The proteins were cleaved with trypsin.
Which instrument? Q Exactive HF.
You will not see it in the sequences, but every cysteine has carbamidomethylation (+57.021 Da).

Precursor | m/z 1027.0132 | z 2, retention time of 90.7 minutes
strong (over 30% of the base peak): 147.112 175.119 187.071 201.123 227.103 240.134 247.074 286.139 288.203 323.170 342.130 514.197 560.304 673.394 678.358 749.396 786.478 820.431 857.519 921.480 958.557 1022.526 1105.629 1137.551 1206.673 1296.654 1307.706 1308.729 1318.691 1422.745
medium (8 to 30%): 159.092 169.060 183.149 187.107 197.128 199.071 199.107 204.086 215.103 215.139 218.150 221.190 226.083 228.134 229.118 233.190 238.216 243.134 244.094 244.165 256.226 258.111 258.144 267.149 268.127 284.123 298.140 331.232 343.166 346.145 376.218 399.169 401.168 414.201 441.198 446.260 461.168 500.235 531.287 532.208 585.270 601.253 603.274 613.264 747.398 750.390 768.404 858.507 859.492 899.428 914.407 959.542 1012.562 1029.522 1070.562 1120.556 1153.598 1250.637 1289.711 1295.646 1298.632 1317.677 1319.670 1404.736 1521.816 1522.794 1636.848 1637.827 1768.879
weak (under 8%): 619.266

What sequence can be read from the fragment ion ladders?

The precursor appears at m/z 1027.0132 with charge 2+; its neutral mass is 2052.012 Da.

Reading from the C-terminal end, the y series starts at water plus a proton (19.018):
y1 147.112: +128.094 = K
y2 218.150: +71.038 = A
y3 331.232: +113.082 = L/I
y4 446.260: +115.028 = D
y5 560.304: +114.044 = N
y6 673.394: +113.090 = L/I
y7 786.478: +113.084 = L/I
y8 857.519: +71.041 = A
y9 958.557: +101.038 = T
y10 1105.629: +147.072 = F
y11 1206.673: +101.044 = T
y12 1307.706: +101.033 = T
y13 1422.745: +115.039 = D
y14 1521.816: +99.071 = V
y15 1636.848: +115.032 = D
Interval from the last y ion to the full peptide (MH+): 416.17 = a gap, left open

b ions: N-terminus first, starting mass one proton (1.007):
b? 187.071: +186.064 = a mass that would fit W, or A + D, or E + G
b? 286.139: +99.068 = V
b? 532.208: +246.069 = a mass that would fit D + M

Across the two ladders, b 286.139 to the complement of y 1636.848: 131.04 = M

The steps fix <186.064>VMDVDTTFTALLNDLAK, where a mass stands for residues that they leave open. Mass does not tell L from I, so L stands for either.

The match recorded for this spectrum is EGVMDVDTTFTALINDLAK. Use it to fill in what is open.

- EG: calculated 186.064, observed 186.064
Total: 2052.009 Da calculated, 2052.012 Da from the precursor.

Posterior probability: 99%
Fragment matches: y1 = 147.112, b2-H2O = 169.060, b2 = 187.071, y2-NH3 = 201.123, y2 = 218.150, a3 = 258.144, b3-H2O = 268.127, b3 = 286.139, y3 = 331.232, int(VMD) = 346.145, b4-H2O = 399.169, int(NDLA) = 414.201, y4 = 446.260, int(MDVD) = 461.168, b5-H2O = 514.197, b5 = 532.208, y5 = 560.304, b6-H2O = 613.264, y6 = 673.394, y7 = 786.478, y8 = 857.519, y9 = 958.557, y10 = 1105.629, y11 = 1206.673, y12-H2O = 1289.711, y12 = 1307.706, y13-H2O = 1404.736, y13 = 1422.745, y14 = 1521.816, y15 = 1636.848